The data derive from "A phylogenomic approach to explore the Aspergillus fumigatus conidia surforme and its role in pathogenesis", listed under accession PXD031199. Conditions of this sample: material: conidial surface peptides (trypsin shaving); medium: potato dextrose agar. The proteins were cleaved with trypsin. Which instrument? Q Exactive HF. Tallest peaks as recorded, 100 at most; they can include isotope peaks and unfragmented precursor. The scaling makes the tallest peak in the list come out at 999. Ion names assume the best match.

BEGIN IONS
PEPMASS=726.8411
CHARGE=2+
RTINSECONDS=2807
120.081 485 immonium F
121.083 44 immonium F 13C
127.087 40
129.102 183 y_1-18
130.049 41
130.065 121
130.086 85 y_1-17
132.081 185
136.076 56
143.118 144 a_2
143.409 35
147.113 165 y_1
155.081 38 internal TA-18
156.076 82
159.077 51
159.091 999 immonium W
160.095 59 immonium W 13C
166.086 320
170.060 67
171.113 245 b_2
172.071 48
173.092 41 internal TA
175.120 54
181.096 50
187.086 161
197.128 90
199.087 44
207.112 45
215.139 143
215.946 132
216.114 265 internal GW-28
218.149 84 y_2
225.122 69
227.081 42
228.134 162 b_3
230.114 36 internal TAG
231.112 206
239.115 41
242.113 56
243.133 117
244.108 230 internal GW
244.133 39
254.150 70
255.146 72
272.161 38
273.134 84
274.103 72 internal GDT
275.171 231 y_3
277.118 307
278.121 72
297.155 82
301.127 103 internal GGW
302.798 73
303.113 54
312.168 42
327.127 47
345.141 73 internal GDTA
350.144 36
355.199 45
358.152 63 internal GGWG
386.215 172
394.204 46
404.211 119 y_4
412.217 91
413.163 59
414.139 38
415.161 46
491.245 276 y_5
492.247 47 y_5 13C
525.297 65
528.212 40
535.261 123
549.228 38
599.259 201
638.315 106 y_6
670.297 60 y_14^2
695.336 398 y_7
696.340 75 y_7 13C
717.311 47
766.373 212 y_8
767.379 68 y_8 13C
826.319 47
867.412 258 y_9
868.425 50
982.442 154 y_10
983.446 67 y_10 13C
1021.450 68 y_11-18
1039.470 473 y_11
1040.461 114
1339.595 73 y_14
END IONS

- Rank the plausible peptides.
  1) IGGWGDTAGFSEGAK (confidence 0.99)